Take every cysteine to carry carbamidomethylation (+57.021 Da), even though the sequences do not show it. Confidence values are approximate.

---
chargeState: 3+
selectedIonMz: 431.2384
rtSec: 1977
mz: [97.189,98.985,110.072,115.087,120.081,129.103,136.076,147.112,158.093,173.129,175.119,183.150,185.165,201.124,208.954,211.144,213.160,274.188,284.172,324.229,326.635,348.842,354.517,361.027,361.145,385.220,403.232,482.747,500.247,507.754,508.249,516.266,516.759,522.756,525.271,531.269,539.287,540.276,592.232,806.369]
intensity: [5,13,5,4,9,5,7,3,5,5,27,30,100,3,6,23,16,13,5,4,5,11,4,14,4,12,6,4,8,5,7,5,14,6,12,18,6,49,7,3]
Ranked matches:
- VIPIISQNEVR and an aluminium ion in place of three protons (+23.958 Da), position not fixed by the fragments (0.35)
Peak assignments: 175.119 (y1), 274.188 (y2), 540.276 (y9²⁺), 213.160 (b2), 158.093 (y1-NH3), 326.635 (y5-NH3²⁺), 482.747 (y8-H2O²⁺), 531.269 (y9-H2O²⁺), 185.165 (a2), 173.129 (internal IS-CO), 183.150 (internal IP-CO), 201.124 (internal IS), 211.144 (internal IP), 324.229 (internal IPI)

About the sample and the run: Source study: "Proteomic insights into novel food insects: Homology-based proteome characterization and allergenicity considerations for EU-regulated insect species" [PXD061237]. Sample details: material: dried whole insect powder. Peptides were generated by digestion with trypsin. Acquisition instrument: Q Exactive HF.